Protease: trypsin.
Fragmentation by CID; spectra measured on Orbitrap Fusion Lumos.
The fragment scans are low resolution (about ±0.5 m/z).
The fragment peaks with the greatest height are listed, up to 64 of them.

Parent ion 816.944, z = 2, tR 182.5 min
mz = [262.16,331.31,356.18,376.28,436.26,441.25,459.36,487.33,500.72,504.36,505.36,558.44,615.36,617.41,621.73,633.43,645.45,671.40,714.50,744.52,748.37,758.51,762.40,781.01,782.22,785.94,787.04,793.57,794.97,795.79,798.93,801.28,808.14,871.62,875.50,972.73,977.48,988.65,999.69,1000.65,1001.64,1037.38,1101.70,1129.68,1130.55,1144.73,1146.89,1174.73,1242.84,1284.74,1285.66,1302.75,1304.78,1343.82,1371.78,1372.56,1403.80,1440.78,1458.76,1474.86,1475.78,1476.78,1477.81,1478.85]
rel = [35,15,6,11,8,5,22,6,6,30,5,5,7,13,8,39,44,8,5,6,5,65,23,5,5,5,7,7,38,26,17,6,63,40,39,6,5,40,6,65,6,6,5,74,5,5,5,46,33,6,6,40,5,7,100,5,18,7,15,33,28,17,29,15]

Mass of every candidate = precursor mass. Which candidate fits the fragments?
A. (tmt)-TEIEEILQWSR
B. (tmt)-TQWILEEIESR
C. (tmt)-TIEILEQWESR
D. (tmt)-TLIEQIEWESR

Answer: B
The counts of b and y ions that match are 5 for A, 18 for B, 6 for C and 6 for D.

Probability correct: 0.99
Identified fragments:
262.16: y2
331.31: b1
441.25: b2-H2O
459.36: b2
487.33: y4-NH3
504.36: y4
505.36: y4 isotope
615.36: y5-H2O
617.41: a3
633.43: y5
645.45: b3
744.52: y6-H2O
758.51: b4
762.40: y6
808.14: prec-H2O++
871.62: b5
875.50: y7
972.73: a6
988.65: y8
1000.65: b6
1001.64: b6 isotope
1101.70: a7
1129.68: b7
1130.55: b7 isotope
1174.73: y9
1242.84: b8
1284.74: y10-H2O
1302.75: y10
1343.82: a9
1371.78: b9
1440.78: b10-H2O
1458.76: b10